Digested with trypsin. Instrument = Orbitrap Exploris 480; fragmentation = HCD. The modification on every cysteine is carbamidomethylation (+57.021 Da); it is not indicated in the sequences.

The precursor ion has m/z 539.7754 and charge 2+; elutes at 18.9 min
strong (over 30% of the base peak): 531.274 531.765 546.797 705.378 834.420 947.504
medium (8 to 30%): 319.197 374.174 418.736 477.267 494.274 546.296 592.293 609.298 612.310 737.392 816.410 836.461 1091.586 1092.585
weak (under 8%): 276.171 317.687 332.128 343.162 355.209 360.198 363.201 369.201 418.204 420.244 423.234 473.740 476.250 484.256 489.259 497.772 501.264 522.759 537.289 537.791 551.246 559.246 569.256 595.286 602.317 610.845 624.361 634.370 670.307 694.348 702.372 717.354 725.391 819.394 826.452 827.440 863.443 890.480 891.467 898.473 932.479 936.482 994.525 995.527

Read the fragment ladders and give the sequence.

The precursor at m/z 539.7754 with charge 2+ has a neutral mass of 1077.536 Da.

y ions, from the C-terminus, starting at water plus a proton (19.018):
y ion 319.197: +300.179 = a stretch of undetermined residues
y ion 420.244: +101.047 = T
y ion 477.267: +57.023 = G
y ion 592.293: +115.026 = D
y ion 705.378: +113.085 = L/I
y ion 834.420: +129.042 = E
y ion 947.504: +113.084 = L/I
Gap from the last y ion to MH+: 131.04 = M

That gives MLELDGT{300.179}; these steps do not settle the rest. Any L could be I.

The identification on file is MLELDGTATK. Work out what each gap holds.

The gap of 300.179 is ATK, calculated 300.180.
Its calculated mass is 1077.538 Da, and the precursor gives 1077.536.

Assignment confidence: almost certain, 99%
Peak labels: 319.197 y3, 374.174 b3, 420.244 y4, 477.267 y5, 592.293 y6, 705.378 y7, 816.410 y8-H2O, 834.420 y8, 947.504 y9